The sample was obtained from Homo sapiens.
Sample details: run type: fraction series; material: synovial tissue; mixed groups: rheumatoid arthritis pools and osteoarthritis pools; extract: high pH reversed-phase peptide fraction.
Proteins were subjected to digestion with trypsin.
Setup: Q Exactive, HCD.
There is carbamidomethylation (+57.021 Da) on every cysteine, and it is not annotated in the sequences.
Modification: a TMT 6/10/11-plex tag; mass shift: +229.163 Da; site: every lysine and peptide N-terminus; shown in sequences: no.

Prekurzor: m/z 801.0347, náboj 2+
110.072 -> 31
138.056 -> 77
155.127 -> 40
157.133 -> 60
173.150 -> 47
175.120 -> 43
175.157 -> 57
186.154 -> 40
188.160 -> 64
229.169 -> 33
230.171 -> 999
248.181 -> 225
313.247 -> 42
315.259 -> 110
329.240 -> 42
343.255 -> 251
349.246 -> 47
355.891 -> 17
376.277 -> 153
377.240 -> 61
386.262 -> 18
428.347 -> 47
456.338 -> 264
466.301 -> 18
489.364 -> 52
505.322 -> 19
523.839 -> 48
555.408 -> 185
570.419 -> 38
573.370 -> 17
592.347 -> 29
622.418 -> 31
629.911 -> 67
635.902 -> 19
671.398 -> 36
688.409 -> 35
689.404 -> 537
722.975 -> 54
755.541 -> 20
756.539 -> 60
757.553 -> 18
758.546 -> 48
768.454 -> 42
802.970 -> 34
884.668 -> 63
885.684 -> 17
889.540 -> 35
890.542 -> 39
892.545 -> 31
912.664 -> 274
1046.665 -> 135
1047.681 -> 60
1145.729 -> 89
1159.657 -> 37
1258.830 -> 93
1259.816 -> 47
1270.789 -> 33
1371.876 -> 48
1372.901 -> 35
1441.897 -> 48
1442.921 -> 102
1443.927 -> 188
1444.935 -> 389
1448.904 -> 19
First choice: LLVKPSEK
Certainty: firm
Mods: only the fixed ones | Calculated mass: 1600.0532 Da | Error: +1.0 ppm | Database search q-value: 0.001 | Source protein: Platelet glycoprotein 4 (CD36, P16671) | Protein's organism: Homo sapiens | Order taken from the database: none
Fragment matches: 230.171 tag ion; 315.259 a1; 343.255 b1; 376.277 y1; 428.347 a2; 456.338 b2; 505.322 y2; 523.839 y5^2+; 555.408 b3; 570.419 int LVK; 573.370 y6^2+; 592.347 y3; 629.911 y7^2+; 671.398 y4-H2O; 689.404 y4; 884.668 a4; 912.664 b4; 1046.665 y5; 1145.729 y6; 1258.830 y7